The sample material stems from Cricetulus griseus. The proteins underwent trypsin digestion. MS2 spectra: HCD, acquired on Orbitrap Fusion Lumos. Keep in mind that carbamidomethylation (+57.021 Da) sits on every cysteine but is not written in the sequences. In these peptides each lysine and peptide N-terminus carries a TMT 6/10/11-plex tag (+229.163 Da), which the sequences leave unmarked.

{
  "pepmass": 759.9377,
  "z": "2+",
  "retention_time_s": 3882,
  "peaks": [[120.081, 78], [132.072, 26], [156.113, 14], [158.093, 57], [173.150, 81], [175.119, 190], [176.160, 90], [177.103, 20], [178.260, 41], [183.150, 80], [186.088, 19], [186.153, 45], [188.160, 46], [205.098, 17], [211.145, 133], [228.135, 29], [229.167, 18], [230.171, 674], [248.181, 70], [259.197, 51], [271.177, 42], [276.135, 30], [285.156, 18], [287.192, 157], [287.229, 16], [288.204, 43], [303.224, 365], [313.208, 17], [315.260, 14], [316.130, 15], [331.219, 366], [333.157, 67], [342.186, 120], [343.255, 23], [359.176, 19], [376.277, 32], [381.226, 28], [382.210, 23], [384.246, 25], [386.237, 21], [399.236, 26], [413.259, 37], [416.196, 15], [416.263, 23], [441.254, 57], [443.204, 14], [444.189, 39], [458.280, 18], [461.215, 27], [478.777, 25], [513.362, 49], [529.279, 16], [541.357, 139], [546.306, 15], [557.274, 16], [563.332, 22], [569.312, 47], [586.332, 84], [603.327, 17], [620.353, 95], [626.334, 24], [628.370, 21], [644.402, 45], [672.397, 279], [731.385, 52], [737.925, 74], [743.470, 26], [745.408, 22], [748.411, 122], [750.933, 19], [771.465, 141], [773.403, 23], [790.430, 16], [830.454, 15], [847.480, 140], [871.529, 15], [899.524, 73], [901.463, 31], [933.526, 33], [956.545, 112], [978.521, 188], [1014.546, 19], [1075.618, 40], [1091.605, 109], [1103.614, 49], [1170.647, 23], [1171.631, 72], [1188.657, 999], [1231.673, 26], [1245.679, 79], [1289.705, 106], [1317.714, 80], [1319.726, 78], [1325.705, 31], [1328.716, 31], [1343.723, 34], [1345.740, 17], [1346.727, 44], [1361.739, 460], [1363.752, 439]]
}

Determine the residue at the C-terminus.
It is arginine (R).

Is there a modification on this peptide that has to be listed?
No modifications to list.

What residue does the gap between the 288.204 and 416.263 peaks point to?
The spacing comes out at 128.059. That corresponds to glutamine (Q), residue mass 128.059.

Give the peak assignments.
mz,ion
175.119,y1 +R
288.204,y2 +L
416.263,y3 +Q
563.332,y4 +F
620.353,y5 +G
748.411,y6 +Q
847.480,y7 +V
978.521,y8 +M
1091.605,y9 +L
546.306,y9^2
1188.657,y10 +P
331.219,b1 +T
541.357,b3 +PL
672.397,b4 +M
771.465,b5 +V
899.524,b6 +Q
956.545,b7 +G
1103.614,b8 +F
1231.673,b9 +Q
158.093,y1-NH3
271.177,y2-NH3
399.236,y3-NH3
603.327,y5-NH3
731.385,y6-NH3
830.454,y7-NH3
1171.631,y10-NH3
303.224,a1
513.362,a3
644.402,a4
743.470,a5
871.529,a6
1075.618,a8
750.933,prec-H2O^2
177.103,internal-GF-CO
183.150,internal-PL-CO
186.088,internal-QG
205.098,internal-GF
211.145,internal-PL
228.135,internal-VQ
276.135,internal-FQ
285.156,internal-VQG
333.157,internal-QGF
342.186,internal-PLM
359.176,internal-MVQ
416.196,internal-MVQG
441.254,internal-PLMV
461.215,internal-QGFQ
569.312,internal-PLMVQ
626.334,internal-PLMVQG
120.081,imm F
230.171,whole tag

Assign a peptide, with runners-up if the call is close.
1. TPLMVQGFQLR, probability 0.99

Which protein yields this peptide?
Alpha-1B-glycoprotein isoform X2 (LOC100759976, A0A9J7H654), residues 246 to 256 (not unique: other genes encoding it, 2).

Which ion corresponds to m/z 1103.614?
The m/z 1103.614 peak is b8, meaning the first 8 residues (TPLMVQGF), charge 1+.